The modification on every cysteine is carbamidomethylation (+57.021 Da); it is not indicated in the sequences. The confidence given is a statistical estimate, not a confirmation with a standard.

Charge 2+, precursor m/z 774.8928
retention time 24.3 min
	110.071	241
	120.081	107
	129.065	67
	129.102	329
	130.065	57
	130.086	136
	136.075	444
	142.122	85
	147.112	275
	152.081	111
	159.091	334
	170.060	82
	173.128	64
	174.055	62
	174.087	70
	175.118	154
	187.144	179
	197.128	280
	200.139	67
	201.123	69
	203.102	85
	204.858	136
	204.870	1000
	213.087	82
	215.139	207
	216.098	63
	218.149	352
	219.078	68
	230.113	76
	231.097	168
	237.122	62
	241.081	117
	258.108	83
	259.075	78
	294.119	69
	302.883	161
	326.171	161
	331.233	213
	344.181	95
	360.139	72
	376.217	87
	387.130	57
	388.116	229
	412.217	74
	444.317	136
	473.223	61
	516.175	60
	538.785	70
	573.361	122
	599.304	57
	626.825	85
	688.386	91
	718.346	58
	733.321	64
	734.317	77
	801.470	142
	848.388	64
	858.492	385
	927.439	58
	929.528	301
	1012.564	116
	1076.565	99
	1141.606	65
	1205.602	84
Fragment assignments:
  147.112 y1 +K
  218.149 y2 +A
  331.233 y3 +I
  444.317 y4 +I
  573.361 y5 +E
  688.386 y6 +D
  801.470 y7 +L
  858.492 y8 +G
  929.528 y9 +A
  1076.565 y10 +M[+15.9949]
  538.785 y10(2+)
  1205.602 y11 +E
  718.346 y13(2+) +TE
  215.139 b2 +LT
  344.181 b3 +E
  473.223 b4 +E
  129.102 y1-H2O
  130.086 y1-NH3
  200.139 y2-H2O
  201.123 y2-NH3
  1012.564 y10-CH4SO
  1141.606 y11-CH4SO
  197.128 b2-H2O
  326.171 b3-H2O
  187.144 a2
  360.139 int. TEE
Proposed peptide: LTEEM[+15.9949]AGLDEIIAK
Assignment confidence: almost certain, 99%
Explained intensity: 45% | Bonds covered: 13 of 13 | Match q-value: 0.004 | Protein: Myosin-6 (Myh6, Q02566) | Position in protein: 980-993 | Species: Mus musculus | Observed mass: 1547.771 Da | Termini: one end was not made by the enzyme | Residues the ladder does not order: none

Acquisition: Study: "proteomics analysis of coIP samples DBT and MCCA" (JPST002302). Species: Mus musculus. Sample details: treatment: anti-MCCA antibody pull-down. Peptides were generated by digestion with trypsin. Acquisition details: instrument Q Exactive, fragmentation HCD.